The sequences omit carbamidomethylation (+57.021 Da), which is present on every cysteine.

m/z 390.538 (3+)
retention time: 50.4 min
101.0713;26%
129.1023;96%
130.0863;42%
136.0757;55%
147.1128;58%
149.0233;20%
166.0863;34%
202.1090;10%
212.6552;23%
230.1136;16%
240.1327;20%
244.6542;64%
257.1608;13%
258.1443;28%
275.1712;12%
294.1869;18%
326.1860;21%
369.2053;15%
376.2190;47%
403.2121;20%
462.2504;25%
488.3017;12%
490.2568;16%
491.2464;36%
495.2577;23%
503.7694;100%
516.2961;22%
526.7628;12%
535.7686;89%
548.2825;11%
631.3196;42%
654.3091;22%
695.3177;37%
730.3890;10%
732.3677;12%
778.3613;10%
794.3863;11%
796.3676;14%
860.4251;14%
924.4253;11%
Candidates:
1. VM(+15.99)RIYDTQK - almost certain
Theoretical neutral mass: 1168.5910 Da | Matched intensity: 68% | Protein's organism: Homo sapiens | Neutral mass: 1168.592 Da | Order taken from the database: none
Ions assigned: 101.0713 is immonium Q | 129.1023 is y1-H2O | 130.0863 is y1-NH3 | 136.0757 is immonium Y | 147.1128 is y1 | 202.1090 is b3²⁺ | 230.1136 is internal TQ | 257.1608 is y2-H2O | 258.1443 is y2-NH3 | 275.1712 is y2 | 369.2053 is precursor-CH4SO³⁺ | 376.2190 is y3 | 403.2121 is b3 | 462.2504 is y7²⁺ | 488.3017 is a4 | 491.2464 is y4 | 503.7694 is y8-CH4SO²⁺ | 516.2961 is b4 | 526.7628 is y8-H2O²⁺ | 535.7686 is y8²⁺ | 548.2825 is internal RIYD | 654.3091 is y5 | 730.3890 is b6-CH4SO | 794.3863 is b6

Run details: Organism of origin: Homo sapiens. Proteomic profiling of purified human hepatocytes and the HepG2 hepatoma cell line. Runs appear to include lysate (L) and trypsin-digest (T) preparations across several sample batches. The protease used was trypsin. Fragmented by HCD.